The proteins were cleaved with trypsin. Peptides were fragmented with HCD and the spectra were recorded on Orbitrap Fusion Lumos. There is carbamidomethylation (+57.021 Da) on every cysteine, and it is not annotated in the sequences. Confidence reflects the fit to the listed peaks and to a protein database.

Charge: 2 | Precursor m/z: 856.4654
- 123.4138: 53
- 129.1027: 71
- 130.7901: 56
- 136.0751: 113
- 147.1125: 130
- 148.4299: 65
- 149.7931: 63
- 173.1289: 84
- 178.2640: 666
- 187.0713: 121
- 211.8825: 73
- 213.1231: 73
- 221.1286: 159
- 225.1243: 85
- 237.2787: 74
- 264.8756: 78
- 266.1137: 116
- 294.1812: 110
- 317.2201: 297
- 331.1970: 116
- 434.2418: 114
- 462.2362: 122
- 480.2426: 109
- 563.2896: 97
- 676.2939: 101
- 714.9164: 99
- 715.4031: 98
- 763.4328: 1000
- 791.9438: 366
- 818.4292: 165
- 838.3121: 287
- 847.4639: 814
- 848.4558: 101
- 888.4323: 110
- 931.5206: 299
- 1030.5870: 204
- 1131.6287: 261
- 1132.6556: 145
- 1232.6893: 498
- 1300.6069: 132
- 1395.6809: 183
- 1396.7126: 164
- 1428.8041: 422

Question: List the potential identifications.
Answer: EGPPVTTVLTREDGLK
Confidence in the match: 99%

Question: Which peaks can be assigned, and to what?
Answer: 147.11 = y1, 317.22 = y3, 818.43 = y7, 931.52 = y8, 1030.59 = y9, 1131.63 = y10, 1232.69 = y11, 1428.80 = y13, 763.43 = y14 2+, 791.94 = y15 2+, 187.07 = b2, 480.24 = b5, 129.10 = y1-H2O, 266.11 = b3-H2O, 462.24 = b5-H2O, 563.29 = b6-H2O, 847.46 = precursor-H2O 2+, 294.18 = internal PPV

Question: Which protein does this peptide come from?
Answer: Pyruvate dehydrogenase E1 component subunit alpha, somatic form, mitochondrial (Pdha1, P35486), residues 48 to 63.